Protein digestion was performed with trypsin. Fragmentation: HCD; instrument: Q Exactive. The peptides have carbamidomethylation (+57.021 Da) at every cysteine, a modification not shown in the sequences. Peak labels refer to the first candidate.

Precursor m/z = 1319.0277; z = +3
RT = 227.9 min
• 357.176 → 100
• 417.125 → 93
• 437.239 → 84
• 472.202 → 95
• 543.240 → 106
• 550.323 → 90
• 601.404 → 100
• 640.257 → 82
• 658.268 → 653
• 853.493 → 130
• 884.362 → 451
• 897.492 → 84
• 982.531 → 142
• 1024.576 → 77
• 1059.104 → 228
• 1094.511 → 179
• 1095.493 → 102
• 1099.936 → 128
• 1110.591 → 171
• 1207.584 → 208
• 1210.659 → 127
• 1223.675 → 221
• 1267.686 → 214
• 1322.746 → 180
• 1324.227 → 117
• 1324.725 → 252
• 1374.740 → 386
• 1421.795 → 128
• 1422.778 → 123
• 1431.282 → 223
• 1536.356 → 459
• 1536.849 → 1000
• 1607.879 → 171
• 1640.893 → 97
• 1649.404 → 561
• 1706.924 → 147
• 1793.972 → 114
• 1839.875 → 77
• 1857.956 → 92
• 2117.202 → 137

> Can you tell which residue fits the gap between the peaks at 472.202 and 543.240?
The step is 71.038; alanine (A) has residue mass 71.037 and matches it.

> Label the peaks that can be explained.
601.404: y5
853.493: y7
982.531: y8
1110.591: y9
1223.675: y10
1322.746: y11
1421.795: y12
1536.849: y13
1607.879: y14
1706.924: y15
1793.972: y16
897.492: y16^2
2117.202: y19
1059.104: y19^2
1210.659: y22^2
1267.686: y23^2
1324.227: y24^2
1374.740: y25^2
1431.282: y26^2
1536.356: y28^2
1649.404: y30^2
357.176: b3
472.202: b4
543.240: b5
658.268: b6
884.362: b8
1094.511: b10
1207.584: b11
1422.778: y26-NH3^2
1640.893: y30-NH3^2
640.257: b6-H2O
417.125: int DDAD
437.239: int PEPI
550.323: int PEPII
1324.725: y24^2 13C

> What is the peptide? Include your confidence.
{"LQDDADPEPIITLNSSEPILSVADVVLQEHDLTLVR": "99%"}